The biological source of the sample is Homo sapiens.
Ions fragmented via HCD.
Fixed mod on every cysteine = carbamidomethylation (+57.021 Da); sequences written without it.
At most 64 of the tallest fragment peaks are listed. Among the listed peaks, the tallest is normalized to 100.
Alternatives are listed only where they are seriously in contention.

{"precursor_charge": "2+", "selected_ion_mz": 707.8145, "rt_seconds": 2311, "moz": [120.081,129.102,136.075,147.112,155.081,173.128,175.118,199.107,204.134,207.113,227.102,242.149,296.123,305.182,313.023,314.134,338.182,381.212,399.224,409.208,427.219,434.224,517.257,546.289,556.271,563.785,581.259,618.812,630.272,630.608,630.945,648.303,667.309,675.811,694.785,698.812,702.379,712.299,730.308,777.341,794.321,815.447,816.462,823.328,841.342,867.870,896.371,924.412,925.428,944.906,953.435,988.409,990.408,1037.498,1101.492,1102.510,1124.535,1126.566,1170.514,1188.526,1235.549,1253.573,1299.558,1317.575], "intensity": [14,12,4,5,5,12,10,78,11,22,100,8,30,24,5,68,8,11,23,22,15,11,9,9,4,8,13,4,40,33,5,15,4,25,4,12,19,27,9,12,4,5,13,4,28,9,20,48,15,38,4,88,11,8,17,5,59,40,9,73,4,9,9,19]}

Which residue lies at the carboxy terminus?
Lysine (K).

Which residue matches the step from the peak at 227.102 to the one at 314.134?
The gap equals 87.032 and corresponds to serine (S), which has a residue mass of 87.032.

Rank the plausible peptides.
PESIFEMM[+15.9949]ETGK [95%]

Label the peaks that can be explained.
{"b_2+": 227.102, "y_8+": 988.409, "a_2+": 199.107, "y_10+": 1188.526, "b_3+": 314.134, "y_10-CH4SO+": 1124.535, "y_8-CH4SO+": 924.412, "b_3-H2O+": 296.123, "y_7+": 841.342, "y_6+": 712.299, "prec-CH4SO++": 675.811, "y_3+": 305.182, "a_4+": 399.224, "b_4-H2O+": 409.208, "y_11+": 1317.575, "y_9+": 1101.492, "b_4+": 427.219, "y_6-CH4SO+": 648.303, "imm. F": 120.081, "y_5+": 581.259, "y_1-H2O+": 129.102, "y_7-CH4SO+": 777.341, "prec-H2O++": 698.812, "y_4+": 434.224, "y_2+": 204.134, "y_11-H2O+": 1299.558, "y_10-H2O+": 1170.514, "y_5-CH4SO+": 517.257, "y_11-CH4SO+": 1253.573, "y_9-CH4SO+": 1037.498, "y_1+": 147.112, "y_7-H2O+": 823.328, "b_5-H2O+": 556.271}

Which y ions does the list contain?
y1, y2, y3, y4, y5, y6, y7, y8, y9, y10 and y11.